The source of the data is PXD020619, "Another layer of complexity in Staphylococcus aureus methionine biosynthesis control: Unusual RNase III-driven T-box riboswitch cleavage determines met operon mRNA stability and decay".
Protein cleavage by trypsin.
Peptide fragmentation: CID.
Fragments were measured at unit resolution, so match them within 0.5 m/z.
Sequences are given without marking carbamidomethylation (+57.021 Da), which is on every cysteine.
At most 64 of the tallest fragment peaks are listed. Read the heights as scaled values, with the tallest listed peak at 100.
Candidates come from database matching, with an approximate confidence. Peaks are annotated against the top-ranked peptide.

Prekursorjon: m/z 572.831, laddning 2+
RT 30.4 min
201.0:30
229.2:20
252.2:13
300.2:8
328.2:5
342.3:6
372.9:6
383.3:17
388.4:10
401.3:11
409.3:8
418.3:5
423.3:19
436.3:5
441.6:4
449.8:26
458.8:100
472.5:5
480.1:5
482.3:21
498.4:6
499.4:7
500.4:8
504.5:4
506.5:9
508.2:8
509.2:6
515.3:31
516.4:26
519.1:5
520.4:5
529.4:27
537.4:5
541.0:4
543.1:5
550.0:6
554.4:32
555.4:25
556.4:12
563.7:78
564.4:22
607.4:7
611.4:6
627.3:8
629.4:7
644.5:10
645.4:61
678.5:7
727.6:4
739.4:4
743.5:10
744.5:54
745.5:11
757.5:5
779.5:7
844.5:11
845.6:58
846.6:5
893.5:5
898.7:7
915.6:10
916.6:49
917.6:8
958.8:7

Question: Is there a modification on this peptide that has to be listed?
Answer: Yes, the peptide bears a heavy SILAC label on K8 and a heavy SILAC label on K10.

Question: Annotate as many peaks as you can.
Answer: 252.2 is y2, 388.4 is y3, 516.4 is y4, 645.4 is y5, 744.5 is y6, 372.9 is y6²⁺, 845.6 is y7, 423.3 is y7²⁺, 916.6 is y8, 458.8 is y8²⁺, 515.3 is y9²⁺, 229.2 is b2, 300.2 is b3, 401.3 is b4, 500.4 is b5, 629.4 is b6, 757.5 is b7, 893.5 is b8, 498.4 is y4-H2O, 499.4 is y4-NH3, 898.7 is y8-H2O, 449.8 is y8-H2O²⁺, 506.5 is y9-H2O²⁺, 383.3 is b4-H2O, 482.3 is b5-H2O, 611.4 is b6-H2O, 739.4 is b7-H2O, 201.0 is a2, 563.7 is prec-H2O²⁺, 745.5 is y6 iso1, 846.6 is y7 iso1, 917.6 is y8 iso1

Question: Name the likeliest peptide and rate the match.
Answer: DIATVEQK[+8.0142]PK[+8.0142] (confidence 99%)

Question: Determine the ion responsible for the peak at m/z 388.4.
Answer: It is y3 at m/z 388.4: the last 3 residues (KPK), charge 1+.

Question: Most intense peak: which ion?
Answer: The ion y8²⁺ gives the peak at m/z 458.8; it corresponds to the last 8 residues (ATVEQKPK), charge 2+.

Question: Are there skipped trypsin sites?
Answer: No, none.